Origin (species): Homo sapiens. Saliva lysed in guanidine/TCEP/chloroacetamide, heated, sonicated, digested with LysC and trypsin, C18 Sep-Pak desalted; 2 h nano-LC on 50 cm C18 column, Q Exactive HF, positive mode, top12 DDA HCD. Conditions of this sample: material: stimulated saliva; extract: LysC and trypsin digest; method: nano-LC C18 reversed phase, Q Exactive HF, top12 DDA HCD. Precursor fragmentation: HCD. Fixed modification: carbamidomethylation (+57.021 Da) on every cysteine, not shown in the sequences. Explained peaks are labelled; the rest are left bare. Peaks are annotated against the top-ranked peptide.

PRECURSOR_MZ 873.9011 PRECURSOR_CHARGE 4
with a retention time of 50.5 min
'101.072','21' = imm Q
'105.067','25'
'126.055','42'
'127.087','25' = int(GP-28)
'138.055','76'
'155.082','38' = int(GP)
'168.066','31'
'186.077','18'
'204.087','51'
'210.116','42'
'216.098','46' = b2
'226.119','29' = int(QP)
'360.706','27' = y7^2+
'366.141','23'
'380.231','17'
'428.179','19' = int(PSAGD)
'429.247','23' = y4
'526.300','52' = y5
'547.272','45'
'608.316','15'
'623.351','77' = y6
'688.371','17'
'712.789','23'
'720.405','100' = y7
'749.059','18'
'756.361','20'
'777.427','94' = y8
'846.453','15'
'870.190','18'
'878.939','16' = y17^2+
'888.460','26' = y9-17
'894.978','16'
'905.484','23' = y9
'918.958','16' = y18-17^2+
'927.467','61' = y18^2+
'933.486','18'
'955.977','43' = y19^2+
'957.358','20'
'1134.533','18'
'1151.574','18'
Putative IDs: {"SQPSAGDGNQDDGPQQGPPQQGGQQQQGPPPPQGK": "90%"}
Calculated mass: 3491.5686 Da; Mass error: +1.9 ppm